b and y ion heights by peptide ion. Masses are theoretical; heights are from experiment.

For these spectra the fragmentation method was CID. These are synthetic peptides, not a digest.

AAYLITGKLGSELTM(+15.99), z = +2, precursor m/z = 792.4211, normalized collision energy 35
267.101; 0.230 = y2
306.145; 0.124 = b3
380.185; 0.258 = y3
419.229; 0.304 = b4
466.284; 0.001 = b9(2+)
476.244; 0.007 = y9(2+)
509.228; 0.100 = y4
532.313; 0.357 = b5
538.311; 0.002 = b11(2+)
583.310; 0.016 = y11(2+)
596.260; 0.481 = y5
602.832; 0.046 = b12(2+)
633.361; 0.373 = b6
639.852; 0.045 = y12(2+)
653.281; 0.479 = y6
659.374; 0.037 = b13(2+)
690.382; 0.151 = b7
709.898; 0.271 = b14(2+)
721.384; 0.092 = y13(2+)
766.365; 0.517 = y7
818.477; 0.276 = b8
894.460; 0.202 = y8
931.561; 0.719 = b9
951.482; 0.884 = y9
988.583; 0.787 = b10
1052.529; 1.000 = y10
1075.615; 0.236 = b11
1165.613; 0.309 = y11
1204.657; 0.589 = b12
1278.697; 0.042 = y12
1317.741; 0.568 = b13
1418.789; 0.322 = b14
1441.761; 0.001 = y13

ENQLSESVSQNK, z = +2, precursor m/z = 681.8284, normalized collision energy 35
244.093; 0.023 = b2
261.156; 0.064 = y2
372.151; 0.070 = b3
389.214; 0.045 = y3
396.198; 0.001 = y7(2+)
476.246; 1.000 = y4
485.235; 0.084 = b4
496.256; 0.002 = y9(2+)
560.286; 0.051 = y10(2+)
572.267; 0.037 = b5
575.315; 0.117 = y5
617.307; 0.105 = y11(2+)
662.347; 0.223 = y6
701.310; 0.027 = b6
788.342; 0.028 = b7
791.389; 0.205 = y7
878.421; 0.608 = y8
887.411; 0.210 = b8
974.443; 0.031 = b9
991.505; 0.176 = y9
1102.501; 0.033 = b10
1119.564; 0.042 = y10
1216.544; 0.020 = b11
1233.607; 0.001 = y11

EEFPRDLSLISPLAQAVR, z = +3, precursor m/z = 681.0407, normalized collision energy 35
259.092; 0.016 = b2
274.187; 0.052 = y2
329.206; 0.007 = y6(2+)
330.161; 0.002 = b5(2+)
345.224; 0.037 = y3
377.732; 0.424 = y7(2+)
387.674; 0.005 = b6(2+)
406.161; 0.014 = b3
421.248; 0.395 = y8(2+)
444.217; 0.005 = b7(2+)
473.283; 0.151 = y4
477.790; 0.091 = y9(2+)
487.733; 0.019 = b8(2+)
503.214; 0.008 = b4
534.332; 0.028 = y10(2+)
544.275; 0.516 = b9(2+)
544.320; 0.516 = y5
577.848; 0.023 = y11(2+)
600.817; 0.621 = b10(2+)
644.333; 0.953 = b11(2+)
657.404; 0.131 = y6
659.315; 0.045 = b5
692.859; 0.013 = b12(2+)
754.457; 1.000 = y7
769.954; 0.010 = y14(2+)
774.342; 0.007 = b6
784.920; 0.141 = b14(2+)
818.481; 0.057 = y15(2+)
841.489; 0.703 = y8
884.467; 0.176 = b16(2+)
887.426; 0.013 = b7
892.015; 0.118 = y16(2+)
954.573; 0.085 = y9
956.536; 0.077 = y17(2+)
974.458; 0.034 = b8
1067.657; 0.010 = y10
1087.542; 0.177 = b9
1154.689; 0.001 = y11
1200.626; 0.144 = b10
1287.658; 0.091 = b11
1384.711; 0.003 = b12
1538.901; 0.001 = y14

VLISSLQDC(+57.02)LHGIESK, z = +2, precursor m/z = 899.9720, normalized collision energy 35
326.244; 0.059 = b3
363.187; 0.134 = y3
413.276; 0.057 = b4
472.237; 0.020 = y8(2+)
476.271; 0.071 = y4
500.308; 0.107 = b5
533.293; 0.579 = y5
613.392; 0.105 = b6
650.322; 0.067 = y11(2+)
662.340; 0.032 = b12(2+)
670.352; 0.474 = y6
693.838; 0.250 = y12(2+)
737.354; 0.652 = y13(2+)
741.451; 0.075 = b7
783.403; 0.187 = b14(2+)
783.436; 0.187 = y7
793.896; 1.000 = y14(2+)
850.438; 0.203 = y15(2+)
856.477; 0.288 = b8
943.467; 0.641 = y8
1016.508; 0.070 = b9
1058.494; 0.721 = y9
1129.592; 0.077 = b10
1186.552; 0.630 = y10
1266.651; 0.588 = b11
1299.636; 0.306 = y11
1323.673; 0.144 = b12
1386.668; 0.272 = y12
1436.757; 0.579 = b13
1473.700; 0.417 = y13
1565.799; 0.431 = b14
1586.784; 0.083 = y14
1652.831; 0.082 = b15

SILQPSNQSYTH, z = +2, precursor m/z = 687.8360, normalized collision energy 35
201.123; 0.025 = b2
257.124; 0.006 = y2
314.207; 0.097 = b3
375.164; 0.001 = y6(2+)
418.680; 0.004 = y7(2+)
420.188; 0.012 = y3
442.266; 0.144 = b4
467.207; 0.029 = y8(2+)
507.220; 0.027 = y4
531.236; 0.088 = y9(2+)
539.319; 0.008 = b5
587.778; 0.201 = y10(2+)
626.351; 0.006 = b6
635.278; 0.014 = y5
644.320; 0.007 = y11(2+)
740.394; 0.006 = b7
749.321; 0.010 = y6
836.353; 0.019 = y7
868.452; 0.011 = b8
933.406; 1.000 = y8
955.484; 0.007 = b9
1061.465; 0.047 = y9
1118.548; 0.008 = b10
1174.549; 0.021 = y10
1219.595; 0.004 = b11